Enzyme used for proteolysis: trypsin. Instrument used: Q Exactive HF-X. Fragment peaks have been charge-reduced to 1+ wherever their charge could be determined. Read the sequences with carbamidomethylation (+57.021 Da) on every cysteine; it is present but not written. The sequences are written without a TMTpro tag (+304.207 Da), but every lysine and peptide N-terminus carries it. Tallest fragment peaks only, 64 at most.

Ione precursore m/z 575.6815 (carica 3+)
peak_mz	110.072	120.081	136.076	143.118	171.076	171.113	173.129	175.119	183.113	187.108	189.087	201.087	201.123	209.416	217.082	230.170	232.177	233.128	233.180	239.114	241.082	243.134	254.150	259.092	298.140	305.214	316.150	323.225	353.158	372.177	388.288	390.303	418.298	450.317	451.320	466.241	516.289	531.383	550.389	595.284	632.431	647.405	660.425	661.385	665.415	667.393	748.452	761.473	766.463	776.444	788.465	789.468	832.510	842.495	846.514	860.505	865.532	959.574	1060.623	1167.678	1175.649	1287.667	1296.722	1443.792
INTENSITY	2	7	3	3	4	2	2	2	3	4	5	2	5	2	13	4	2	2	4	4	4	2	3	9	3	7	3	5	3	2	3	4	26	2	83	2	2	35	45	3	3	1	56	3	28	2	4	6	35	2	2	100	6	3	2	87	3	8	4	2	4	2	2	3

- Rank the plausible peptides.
  #1 LLEEAVTDVK | confident, 99%

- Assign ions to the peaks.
  451.320 (y1), 550.389 (y2), 665.415 (y3), 766.463 (y4), 865.532 (y5), 418.298 (b1), 531.383 (b2), 660.425 (b3), 789.468 (b4), 860.505 (b5), 959.574 (b6), 1060.623 (b7), 1175.649 (b8), 647.405 (y3-H2O), 748.452 (y4-H2O), 842.495 (b5-H2O), 390.303 (a1), 632.431 (a3), 761.473 (a4), 832.510 (a5), 143.118 (int. AV-CO), 171.113 (int. AV), 173.129 (int. VT-CO), 183.113 (int. VT-H2O), 189.087 (int. TD-CO), 201.087 (int. EA), 201.123 (int. VT), 217.082 (int. TD), 241.082 (int. EE-H2O), 243.134 (int. LE), 259.092 (int. EE), 298.140 (int. VTD-H2O), 316.150 (int. VTD), 372.177 (int. LEE), 305.214 (intact tag)

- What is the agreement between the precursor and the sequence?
  Calculated m/z: 575.6812; error: +0.6 ppm.

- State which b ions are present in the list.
  b1, b2, b3, b4, b5, b6, b7 and b8.